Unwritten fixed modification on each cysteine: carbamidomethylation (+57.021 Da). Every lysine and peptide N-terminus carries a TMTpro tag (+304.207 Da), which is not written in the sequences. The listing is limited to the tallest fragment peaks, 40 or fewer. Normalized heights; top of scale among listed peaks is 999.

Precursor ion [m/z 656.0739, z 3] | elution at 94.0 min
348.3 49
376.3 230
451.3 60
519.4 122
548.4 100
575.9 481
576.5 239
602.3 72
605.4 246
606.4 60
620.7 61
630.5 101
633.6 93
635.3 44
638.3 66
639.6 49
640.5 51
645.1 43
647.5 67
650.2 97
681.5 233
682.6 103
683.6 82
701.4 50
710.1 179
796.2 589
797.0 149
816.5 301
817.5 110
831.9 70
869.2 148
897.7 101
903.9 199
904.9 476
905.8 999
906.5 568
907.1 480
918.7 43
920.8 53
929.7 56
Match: APEVDIKGPK, probability 99%
PTMs: only the fixed ones
Calculated mass: 1965.2080 Da
Precursor mass error: -4.2 ppm
Share of listed intensity explained: 43%
Bonds covered: 8 of 9
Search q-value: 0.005
Taxon: Homo sapiens
Order taken from the database: P2-E3
Annotation: 348.3 a_1, 376.3 b_1, 451.3 y_1, 519.4 y_4²⁺, 548.4 y_2, 575.9 y_5²⁺, 602.3 b_3, 605.4 y_3, 606.4 y_3+i, 633.6 y_6²⁺, 650.2 precursor-H2O³⁺, 681.5 b_7²⁺, 701.4 b_4, 710.1 b_8²⁺, 796.2 y_9²⁺, 816.5 b_5, 817.5 b_5+i, 929.7 b_6

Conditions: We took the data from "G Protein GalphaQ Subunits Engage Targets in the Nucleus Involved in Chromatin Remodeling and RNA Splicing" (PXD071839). The sample originates from Homo sapiens. Recorded for this sample: strain: HEK293A; material: cells; extract: streptavidin pulldown of biotinylated proteins; multiplexed conditions: Galphaq(Q209L)-TurboID, Galphaq(wild type)-TurboID, TurboID-CaaX control. The digestion used trypsin. The instrument was Orbitrap Fusion, and the fragmentation method was CID. Fragments were measured at unit resolution, so match them within 0.5 m/z.